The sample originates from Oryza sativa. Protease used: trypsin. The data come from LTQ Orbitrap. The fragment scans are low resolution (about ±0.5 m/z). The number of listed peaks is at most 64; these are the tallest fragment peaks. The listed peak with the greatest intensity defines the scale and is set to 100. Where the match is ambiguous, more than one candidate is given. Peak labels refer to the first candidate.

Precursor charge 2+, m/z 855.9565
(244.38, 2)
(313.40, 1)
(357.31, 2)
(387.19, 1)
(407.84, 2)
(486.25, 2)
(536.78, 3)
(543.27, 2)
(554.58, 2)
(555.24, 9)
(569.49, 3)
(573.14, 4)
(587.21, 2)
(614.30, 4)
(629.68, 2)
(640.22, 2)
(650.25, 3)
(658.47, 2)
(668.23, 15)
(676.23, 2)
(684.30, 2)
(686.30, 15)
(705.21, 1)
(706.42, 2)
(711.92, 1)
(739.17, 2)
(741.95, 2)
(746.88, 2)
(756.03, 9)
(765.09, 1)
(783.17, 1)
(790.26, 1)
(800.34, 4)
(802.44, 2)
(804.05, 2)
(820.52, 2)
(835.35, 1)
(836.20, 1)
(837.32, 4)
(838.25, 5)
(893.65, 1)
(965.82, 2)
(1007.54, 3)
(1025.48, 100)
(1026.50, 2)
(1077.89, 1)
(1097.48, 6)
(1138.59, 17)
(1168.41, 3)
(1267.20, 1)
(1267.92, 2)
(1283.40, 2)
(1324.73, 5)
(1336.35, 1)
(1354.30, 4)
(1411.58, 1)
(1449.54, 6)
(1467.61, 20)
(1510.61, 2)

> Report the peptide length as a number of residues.
It has 17 residues.

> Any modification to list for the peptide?
No modification to report.

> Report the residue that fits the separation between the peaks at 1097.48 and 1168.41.
The spacing comes out at 70.93. That corresponds to alanine (A), residue mass 71.04.

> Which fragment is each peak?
[(543.27, "y(5)"), (614.30, "y(6)"), (800.34, "y(7)"), (1025.48, "y(10)"), (1138.59, "y(11)"), (1324.73, "y(13)"), (756.03, "y(15)++"), (573.14, "b(6)"), (686.30, "b(7)"), (1097.48, "b(11)"), (1168.41, "b(12)"), (1467.61, "b(15)"), (1007.54, "y(10)-H2O"), (555.24, "b(6)-H2O"), (668.23, "b(7)-H2O"), (837.32, "b(9)-NH3"), (1449.54, "b(15)-H2O"), (1026.50, "y(10) M+1")]

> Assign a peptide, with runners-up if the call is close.
SIVSGELPAGWADALPK (prob. 0.99)